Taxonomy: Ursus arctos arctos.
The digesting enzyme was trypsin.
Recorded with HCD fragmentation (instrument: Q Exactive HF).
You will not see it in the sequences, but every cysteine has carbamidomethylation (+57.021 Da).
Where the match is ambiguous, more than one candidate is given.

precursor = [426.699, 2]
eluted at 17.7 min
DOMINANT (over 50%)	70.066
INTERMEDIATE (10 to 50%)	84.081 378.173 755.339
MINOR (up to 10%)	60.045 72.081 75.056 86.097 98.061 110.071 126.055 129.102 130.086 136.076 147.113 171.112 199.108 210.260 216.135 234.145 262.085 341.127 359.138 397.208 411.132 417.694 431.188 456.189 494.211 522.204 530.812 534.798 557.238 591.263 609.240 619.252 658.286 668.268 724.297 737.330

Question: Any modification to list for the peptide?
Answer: None.

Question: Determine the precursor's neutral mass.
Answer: That works out to 851.383 Da: (m/z − 1.00728) × 2.

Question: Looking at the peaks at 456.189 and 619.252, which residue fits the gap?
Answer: A gap of 163.063 fits tyrosine (Y), residue mass 163.063.

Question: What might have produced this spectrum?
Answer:
* PPTCYSK 99%

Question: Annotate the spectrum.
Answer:
imm P 70.066
y6²⁺ 378.173
y6 755.339
imm K-NH3 84.081
y1-H2O 129.102
y5 658.286
imm Y 136.076
y4 557.238
y1 147.113
y1-NH3 130.086
int. PTC 359.138
b4 456.189
y2 234.145
y3 397.208
int. PTC-H2O 341.127
int. PT 199.108
a5 591.263
int. PT-CO 171.112
y2-H2O 216.135
int. PTCY 522.204
int. TC 262.085
b5 619.252
imm S 60.045
y6-H2O 737.330
parent-H2O²⁺ 417.694
int. CYS 411.132

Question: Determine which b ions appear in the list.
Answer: b4 and b5.

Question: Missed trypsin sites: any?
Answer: None present.

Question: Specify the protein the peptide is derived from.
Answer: Albumin (ALB, A0A452QRW5, Ursus americanus), residues 387 to 393 (not unique: other genes encoding it, 1).